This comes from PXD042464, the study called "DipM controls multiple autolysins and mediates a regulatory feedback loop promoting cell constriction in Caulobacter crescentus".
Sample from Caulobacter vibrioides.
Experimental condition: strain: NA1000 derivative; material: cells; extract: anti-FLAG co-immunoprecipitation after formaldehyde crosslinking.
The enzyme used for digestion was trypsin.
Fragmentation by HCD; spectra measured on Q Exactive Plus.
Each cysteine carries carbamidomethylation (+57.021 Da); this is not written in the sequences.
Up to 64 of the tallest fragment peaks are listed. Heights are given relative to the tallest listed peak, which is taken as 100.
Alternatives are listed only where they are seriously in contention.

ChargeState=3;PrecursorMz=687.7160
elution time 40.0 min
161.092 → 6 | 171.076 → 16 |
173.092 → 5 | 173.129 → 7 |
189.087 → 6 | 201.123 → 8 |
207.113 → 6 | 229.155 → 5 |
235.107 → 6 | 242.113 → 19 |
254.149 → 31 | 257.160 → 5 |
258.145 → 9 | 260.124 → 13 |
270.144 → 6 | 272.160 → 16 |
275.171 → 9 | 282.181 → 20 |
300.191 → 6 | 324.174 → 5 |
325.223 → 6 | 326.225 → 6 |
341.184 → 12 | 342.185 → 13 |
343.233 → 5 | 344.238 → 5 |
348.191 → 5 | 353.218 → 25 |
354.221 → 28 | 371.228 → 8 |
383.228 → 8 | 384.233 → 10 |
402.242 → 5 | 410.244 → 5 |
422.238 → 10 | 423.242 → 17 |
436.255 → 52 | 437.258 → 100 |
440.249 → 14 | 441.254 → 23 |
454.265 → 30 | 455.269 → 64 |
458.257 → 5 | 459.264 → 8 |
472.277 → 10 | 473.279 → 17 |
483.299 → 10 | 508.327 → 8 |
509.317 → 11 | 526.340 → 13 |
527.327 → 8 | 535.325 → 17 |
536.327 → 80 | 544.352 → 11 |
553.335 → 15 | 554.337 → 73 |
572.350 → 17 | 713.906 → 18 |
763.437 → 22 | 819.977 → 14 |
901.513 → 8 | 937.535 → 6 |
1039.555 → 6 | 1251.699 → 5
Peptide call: TSAYLVSEVRPQVSGVIQK (fairly high)
Share of listed intensity explained: 15%
Backbone bonds with an ion: 6 of 18
Precursor neutral mass: 2060.126 Da
Order not fixed by the main ion series: T1-S2, S7-I17, Q18-K19
Labelled peaks:
161.092 → 6 = a(2)+ | 171.076 → 16 = b(2)-H2O+ |
173.092 → 5 = none | 173.129 → 7 = none |
189.087 → 6 = b(2)+ | 201.123 → 8 = none |
207.113 → 6 = none | 229.155 → 5 = none |
235.107 → 6 = none | 242.113 → 19 = b(3)-H2O+ |
254.149 → 31 = none | 257.160 → 5 = y(2)-H2O+ |
258.145 → 9 = y(2)-NH3+ | 260.124 → 13 = b(3)+ |
270.144 → 6 = none | 272.160 → 16 = none |
275.171 → 9 = y(2)+ | 282.181 → 20 = none |
300.191 → 6 = none | 324.174 → 5 = none |
325.223 → 6 = none | 326.225 → 6 = none |
341.184 → 12 = none | 342.185 → 13 = none |
343.233 → 5 = none | 344.238 → 5 = none |
348.191 → 5 = none | 353.218 → 25 = none |
354.221 → 28 = none | 371.228 → 8 = y(3)-NH3+ |
383.228 → 8 = none | 384.233 → 10 = none |
402.242 → 5 = none | 410.244 → 5 = none |
422.238 → 10 = none | 423.242 → 17 = none |
436.255 → 52 = none | 437.258 → 100 = none |
440.249 → 14 = none | 441.254 → 23 = none |
454.265 → 30 = none | 455.269 → 64 = none |
458.257 → 5 = none | 459.264 → 8 = none |
472.277 → 10 = none | 473.279 → 17 = none |
483.299 → 10 = none | 508.327 → 8 = none |
509.317 → 11 = none | 526.340 → 13 = none |
527.327 → 8 = none | 535.325 → 17 = none |
536.327 → 80 = none | 544.352 → 11 = none |
553.335 → 15 = none | 554.337 → 73 = none |
572.350 → 17 = none | 713.906 → 18 = y(13)++ |
763.437 → 22 = y(14)++ | 819.977 → 14 = y(15)++ |
901.513 → 8 = y(16)++ | 937.535 → 6 = none |
1039.555 → 6 = none | 1251.699 → 5 = none